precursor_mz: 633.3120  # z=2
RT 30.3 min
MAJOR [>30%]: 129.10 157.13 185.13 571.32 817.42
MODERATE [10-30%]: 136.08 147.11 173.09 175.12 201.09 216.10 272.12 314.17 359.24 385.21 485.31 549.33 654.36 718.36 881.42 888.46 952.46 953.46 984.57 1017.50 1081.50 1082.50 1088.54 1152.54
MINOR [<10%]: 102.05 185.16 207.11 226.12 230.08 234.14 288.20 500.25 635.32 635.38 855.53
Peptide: IAEAYM(+15.99)PDAIR
Certainty: near certain
Close rivals: none close
Modifications: oxidation on M6 | Calculated monoisotopic mass: 1264.6122 Da | Precursor mass error: -2.2 ppm | Bond coverage: 9 of 10
Labelled peaks:
y1 175.12
y2 288.20
y3 359.24
y5 571.32
y6 718.36
y7 881.42
y8 952.46
y9 1081.50
y10 1152.54
b2 185.13
b3 314.17
b4 385.21
y6-CH4SO 654.36
y7-CH4SO 817.42
y8-CH4SO 888.46
y9-CH4SO 1017.50
y10-CH4SO 1088.54
a2 157.13
internal AE-CO 173.09
internal AE 201.09
internal AEA 272.12
immonium E 102.05
immonium Y 136.08
y8+i 953.46
y9+i 1082.50

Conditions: Taxon: Prevotella intermedia ATCC 25611 = DSM 20706. Conditions of this sample: strain: ATCC 25611; medium: brain-heart infusion and tryptic soy broth with hemin, vitamin K and cysteine; time: 24 h growth. The proteins underwent trypsin digestion. Data were collected on Orbitrap Fusion Lumos.